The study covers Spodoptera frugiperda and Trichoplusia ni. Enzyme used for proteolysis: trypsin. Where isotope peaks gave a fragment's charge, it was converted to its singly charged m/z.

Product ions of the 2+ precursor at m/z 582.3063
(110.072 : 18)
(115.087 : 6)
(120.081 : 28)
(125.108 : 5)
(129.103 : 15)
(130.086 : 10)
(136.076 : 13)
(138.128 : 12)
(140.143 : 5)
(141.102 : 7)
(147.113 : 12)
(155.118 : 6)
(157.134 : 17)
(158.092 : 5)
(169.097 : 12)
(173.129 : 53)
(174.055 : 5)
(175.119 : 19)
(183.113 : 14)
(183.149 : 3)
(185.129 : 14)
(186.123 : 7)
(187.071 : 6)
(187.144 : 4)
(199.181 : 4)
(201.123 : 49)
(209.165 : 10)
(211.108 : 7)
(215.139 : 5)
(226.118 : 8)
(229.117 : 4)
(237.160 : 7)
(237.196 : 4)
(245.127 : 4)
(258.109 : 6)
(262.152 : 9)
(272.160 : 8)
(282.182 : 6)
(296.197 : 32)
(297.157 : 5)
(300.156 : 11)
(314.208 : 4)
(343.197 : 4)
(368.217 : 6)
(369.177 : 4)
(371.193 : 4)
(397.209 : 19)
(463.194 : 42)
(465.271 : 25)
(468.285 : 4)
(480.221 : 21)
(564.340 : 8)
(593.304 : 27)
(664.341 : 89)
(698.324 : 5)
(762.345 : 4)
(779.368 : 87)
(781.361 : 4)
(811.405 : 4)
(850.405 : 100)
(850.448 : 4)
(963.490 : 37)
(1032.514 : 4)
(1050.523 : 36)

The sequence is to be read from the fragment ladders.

The precursor's neutral mass is 1162.598 Da, given m/z 582.3063 and charge 2+.

y series from the C-terminal end, starting value H2O + H+ (19.018):
y1 175.119: +156.101 = R
y2 262.152: +87.033 = S
y ion 480.221: +218.069 = a gap, perhaps A + M(+15.99), or M + S
y ion 593.304: +113.083 = L/I
y ion 664.341: +71.037 = A
y ion 779.368: +115.027 = D
y ion 850.405: +71.037 = A
y ion 963.490: +113.085 = L/I
y ion 1050.523: +87.033 = S
Last y -> MH+ (whole peptide): 113.08 = L/I

b ions, from the N-terminus, starting at a proton (1.007):
b2 201.123: +200.116 = a gap, perhaps L/I + S, or T + V
b3 314.208: +113.085 = L/I

These steps get as far as LSLADAL{218.069}SR, leaving the gaps open. L stands for leucine or isoleucine, which have the same mass.

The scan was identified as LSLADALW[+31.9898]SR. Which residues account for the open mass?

The gap of 218.069 is W[+31.9898], calculated 218.069.
Its calculated mass is 1162.598 Da, and the precursor gives 1162.598.

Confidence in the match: 90%
Peak labels:
175.119	y(1)
262.152	y(2)
480.221	y(3)
593.304	y(4)
664.341	y(5)
779.368	y(6)
850.405	y(7)
963.490	y(8)
1050.523	y(9)
201.123	b(2)
314.208	b(3)
158.092	y(1)-NH3
245.127	y(2)-NH3
463.194	y(3)-NH3
762.345	y(6)-NH3
1032.514	y(9)-H2O
183.113	b(2)-H2O
296.197	b(3)-H2O
173.129	a(2)
157.134	int. LA-CO
185.129	int. LA
187.071	int. AD
258.109	int. ADA
272.160	int. SLA
300.156	int. LAD
371.193	int. LADA